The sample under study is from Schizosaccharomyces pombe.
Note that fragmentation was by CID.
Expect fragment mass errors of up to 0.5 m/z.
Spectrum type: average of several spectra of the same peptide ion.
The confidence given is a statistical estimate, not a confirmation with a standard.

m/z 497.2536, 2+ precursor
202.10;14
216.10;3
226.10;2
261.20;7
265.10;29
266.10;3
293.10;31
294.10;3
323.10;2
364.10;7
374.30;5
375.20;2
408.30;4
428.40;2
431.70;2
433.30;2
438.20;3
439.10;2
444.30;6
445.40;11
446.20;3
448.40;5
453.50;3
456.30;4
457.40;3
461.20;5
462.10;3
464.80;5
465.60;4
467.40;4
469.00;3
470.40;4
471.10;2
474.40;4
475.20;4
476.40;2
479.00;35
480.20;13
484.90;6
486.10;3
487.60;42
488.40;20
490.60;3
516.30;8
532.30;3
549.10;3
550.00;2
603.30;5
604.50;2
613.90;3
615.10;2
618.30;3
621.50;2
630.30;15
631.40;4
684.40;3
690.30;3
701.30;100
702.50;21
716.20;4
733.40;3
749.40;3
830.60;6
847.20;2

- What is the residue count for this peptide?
  Length: 9 residues.

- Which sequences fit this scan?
  YEANAAINK (99%)

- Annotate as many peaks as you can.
  * 261.20 = y2+
* 265.10 = a2+
* 293.10 = b2+
* 364.10 = b3+
* 374.30 = y3+
* 445.40 = y4+
* 446.20 = y4+ isotope
* 461.20 = b4-NH3+
* 516.30 = y5+
* 549.10 = b5+
* 603.30 = b6-NH3+
* 630.30 = y6+
* 631.40 = y6+ isotope
* 684.40 = y7-NH3+
* 701.30 = y7+
* 733.40 = b7+

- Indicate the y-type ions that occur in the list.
  y2, y3, y4, y5, y6 and y7.

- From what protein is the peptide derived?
  Small ribosomal subunit protein mS43 (SPBC16A3.14, O42919), residues 134 to 142.